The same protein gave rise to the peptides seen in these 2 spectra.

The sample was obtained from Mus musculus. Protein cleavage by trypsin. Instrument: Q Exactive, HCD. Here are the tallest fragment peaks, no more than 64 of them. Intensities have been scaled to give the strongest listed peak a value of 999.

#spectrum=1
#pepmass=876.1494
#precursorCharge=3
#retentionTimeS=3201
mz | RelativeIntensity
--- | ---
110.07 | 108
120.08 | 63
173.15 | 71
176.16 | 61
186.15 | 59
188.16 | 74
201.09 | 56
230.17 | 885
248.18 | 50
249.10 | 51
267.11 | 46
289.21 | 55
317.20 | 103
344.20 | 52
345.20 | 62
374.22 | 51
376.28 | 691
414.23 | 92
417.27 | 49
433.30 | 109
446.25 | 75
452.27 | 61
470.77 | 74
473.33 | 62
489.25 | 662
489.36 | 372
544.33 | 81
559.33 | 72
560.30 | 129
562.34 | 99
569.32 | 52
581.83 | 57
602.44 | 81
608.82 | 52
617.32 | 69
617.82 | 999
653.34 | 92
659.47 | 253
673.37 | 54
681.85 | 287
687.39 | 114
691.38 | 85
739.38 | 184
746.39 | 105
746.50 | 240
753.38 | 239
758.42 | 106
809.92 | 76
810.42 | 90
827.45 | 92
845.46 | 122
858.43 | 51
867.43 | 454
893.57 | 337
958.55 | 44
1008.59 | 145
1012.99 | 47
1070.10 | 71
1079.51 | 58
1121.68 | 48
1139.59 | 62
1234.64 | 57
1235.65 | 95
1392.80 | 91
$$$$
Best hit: (+229.16)-SGDGK(+229.16)SEDAGE(+14.02)LDFSGLLK(+229.16) (prob. 90%)
Ion assignments: 617.82 b8++, 230.17 cleaved tag, 376.28 y1, 489.25 b3, 867.43 b13++, 489.36 y2, 893.57 y6, 681.85 b10++, 659.47 y4, 746.50 y5, 753.38 b11++, 1008.59 y7, 560.30 b7++, 317.20 b1, 653.34 b9++, 1392.80 y11, 810.42 y13-NH3++, 602.44 y3, 809.92 b12++, 120.08 imm. F, 452.27 b5++, 1234.64 b8, 201.09 internal GE(+14.02), 289.21 a1, 608.82 b8-H2O++, 858.43 b13-H2O++, 374.22 b2, 1121.68 y8, 1012.99 b16++

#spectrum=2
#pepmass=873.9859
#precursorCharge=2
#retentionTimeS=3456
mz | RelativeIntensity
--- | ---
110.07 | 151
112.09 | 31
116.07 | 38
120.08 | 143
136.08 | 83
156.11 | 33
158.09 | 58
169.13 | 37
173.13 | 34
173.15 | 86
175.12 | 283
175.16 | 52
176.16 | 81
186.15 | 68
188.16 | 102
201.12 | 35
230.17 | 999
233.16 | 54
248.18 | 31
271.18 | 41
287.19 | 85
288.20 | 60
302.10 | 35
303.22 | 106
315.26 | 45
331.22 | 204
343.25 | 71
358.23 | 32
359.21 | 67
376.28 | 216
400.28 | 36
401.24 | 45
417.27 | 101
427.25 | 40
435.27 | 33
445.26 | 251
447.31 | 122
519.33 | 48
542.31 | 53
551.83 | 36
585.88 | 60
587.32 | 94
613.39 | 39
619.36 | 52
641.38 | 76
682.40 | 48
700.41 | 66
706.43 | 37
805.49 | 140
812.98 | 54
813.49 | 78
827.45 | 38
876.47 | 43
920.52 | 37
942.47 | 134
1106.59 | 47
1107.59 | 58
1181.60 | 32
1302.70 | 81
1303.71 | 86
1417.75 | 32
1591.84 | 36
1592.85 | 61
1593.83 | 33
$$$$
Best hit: (+229.16)-TNPVGEDVASIFLR (prob. 99%)
Ion assignments: 230.17 cleaved tag, 175.12 y1, 445.26 b2, 331.22 b1, 120.08 imm. F, 805.49 y7, 942.47 b7, 303.22 a1, 417.27 a2, 1303.71 y12 isotope, 1302.70 y12, 641.38 b4, 288.20 y2, 158.09 y1-NH3, 1107.59 y10 isotope, 542.31 b3, 1106.59 y10, 271.18 y2-NH3, 427.25 b2-H2O, 613.39 a4, 827.45 b6, 706.43 y6, 920.52 y8, 302.10 internal GED, 435.27 y3, 1181.60 b10-H2O, 112.09 imm. R-NH3

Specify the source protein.
Myosin-binding protein C, fast-type (Mybpc2, Q5XKE0).

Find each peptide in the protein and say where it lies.
SGDGKSEDAGELDFSGLLK (167-185), TNPVGEDVASIFLR (616-629).

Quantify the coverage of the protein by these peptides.
The coverage comes to 33 of 1136 residues, or 3%.